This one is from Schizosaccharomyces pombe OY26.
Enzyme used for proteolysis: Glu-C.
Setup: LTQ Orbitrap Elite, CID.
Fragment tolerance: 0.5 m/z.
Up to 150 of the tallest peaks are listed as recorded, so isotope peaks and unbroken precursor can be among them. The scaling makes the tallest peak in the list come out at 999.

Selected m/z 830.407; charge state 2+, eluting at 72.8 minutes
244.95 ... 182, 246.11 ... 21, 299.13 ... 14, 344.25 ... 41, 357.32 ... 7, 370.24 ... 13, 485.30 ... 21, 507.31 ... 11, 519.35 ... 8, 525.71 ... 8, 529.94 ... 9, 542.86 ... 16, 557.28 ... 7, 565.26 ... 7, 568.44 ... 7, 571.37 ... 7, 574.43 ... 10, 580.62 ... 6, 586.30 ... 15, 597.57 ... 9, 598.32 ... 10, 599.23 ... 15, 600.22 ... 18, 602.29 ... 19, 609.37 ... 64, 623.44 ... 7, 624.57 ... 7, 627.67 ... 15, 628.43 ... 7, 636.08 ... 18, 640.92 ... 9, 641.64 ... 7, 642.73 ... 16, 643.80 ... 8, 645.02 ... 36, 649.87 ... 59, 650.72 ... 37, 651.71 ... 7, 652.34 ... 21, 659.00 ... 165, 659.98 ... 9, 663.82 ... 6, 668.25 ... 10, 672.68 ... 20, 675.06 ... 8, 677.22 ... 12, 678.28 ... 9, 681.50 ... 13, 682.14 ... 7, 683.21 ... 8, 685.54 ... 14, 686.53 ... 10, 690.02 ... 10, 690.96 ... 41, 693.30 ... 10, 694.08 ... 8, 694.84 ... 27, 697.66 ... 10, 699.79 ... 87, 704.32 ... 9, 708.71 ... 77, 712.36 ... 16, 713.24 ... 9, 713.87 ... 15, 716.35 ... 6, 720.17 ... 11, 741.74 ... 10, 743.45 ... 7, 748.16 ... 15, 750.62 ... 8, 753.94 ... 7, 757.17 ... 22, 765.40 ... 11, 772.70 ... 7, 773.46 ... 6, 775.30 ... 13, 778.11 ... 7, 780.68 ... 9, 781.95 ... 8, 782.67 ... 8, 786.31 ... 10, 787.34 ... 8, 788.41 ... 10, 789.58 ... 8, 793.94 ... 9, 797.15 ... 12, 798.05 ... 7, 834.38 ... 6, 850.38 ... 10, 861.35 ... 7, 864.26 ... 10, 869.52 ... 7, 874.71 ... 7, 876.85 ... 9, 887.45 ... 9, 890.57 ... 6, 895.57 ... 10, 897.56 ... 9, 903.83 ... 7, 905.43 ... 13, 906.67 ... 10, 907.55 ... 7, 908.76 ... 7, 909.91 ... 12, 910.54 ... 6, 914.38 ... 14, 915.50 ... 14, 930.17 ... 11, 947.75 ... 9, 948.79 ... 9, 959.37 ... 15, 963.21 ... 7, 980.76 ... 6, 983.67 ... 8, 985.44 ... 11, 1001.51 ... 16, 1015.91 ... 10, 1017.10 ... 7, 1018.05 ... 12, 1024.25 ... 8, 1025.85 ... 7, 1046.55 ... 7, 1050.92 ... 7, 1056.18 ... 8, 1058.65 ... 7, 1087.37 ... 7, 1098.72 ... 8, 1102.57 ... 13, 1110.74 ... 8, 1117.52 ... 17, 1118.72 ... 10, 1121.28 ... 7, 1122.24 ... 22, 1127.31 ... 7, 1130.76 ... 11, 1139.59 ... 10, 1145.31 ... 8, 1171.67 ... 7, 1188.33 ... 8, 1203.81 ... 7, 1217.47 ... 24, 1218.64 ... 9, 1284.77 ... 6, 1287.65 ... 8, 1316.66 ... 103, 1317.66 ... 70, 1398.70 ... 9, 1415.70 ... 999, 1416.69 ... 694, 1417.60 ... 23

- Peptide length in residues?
  16 residues in total.

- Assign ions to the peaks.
  244.95: y2 +PE; 344.25: y3 +V; 485.30: b5; 1217.47: b12; 609.37: b12^2+; 1316.66: b13 +V; 1415.70: b14 +V; 659.00: b13^2+ or y6; 699.79: b14-NH3^2+ or b14-H2O^2+; 1218.64: b12 isotope; 1317.66: b13 isotope; 1416.69: b14 isotope

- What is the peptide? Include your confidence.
  KAVADLNDSSTDVVPE (confidence 99%)

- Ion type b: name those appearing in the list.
  b5, b12, b13 and b14.